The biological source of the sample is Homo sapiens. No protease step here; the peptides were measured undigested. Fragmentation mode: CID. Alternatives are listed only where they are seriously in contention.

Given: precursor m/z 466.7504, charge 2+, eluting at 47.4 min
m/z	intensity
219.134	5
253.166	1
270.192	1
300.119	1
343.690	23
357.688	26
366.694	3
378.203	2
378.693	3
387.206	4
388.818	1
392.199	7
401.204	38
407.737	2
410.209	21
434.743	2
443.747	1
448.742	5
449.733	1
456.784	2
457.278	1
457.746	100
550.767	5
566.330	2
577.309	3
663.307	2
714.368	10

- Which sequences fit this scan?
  {"IRYSGHSL": "99%"}

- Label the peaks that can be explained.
  457.746 prec-H2O²⁺ | 401.204 b7²⁺ | 357.688 b6²⁺ | 410.209 y7²⁺ | 714.368 b6 | 392.199 b7-H2O²⁺ | 219.134 y2 | 577.309 b5 | 663.307 y6 | 253.166 b2-NH3 | 270.192 b2

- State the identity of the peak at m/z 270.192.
  You are looking at b2 at m/z 270.192, which corresponds to the first 2 residues (IR), charge 1+.

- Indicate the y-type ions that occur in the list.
  y2, y6 and y7.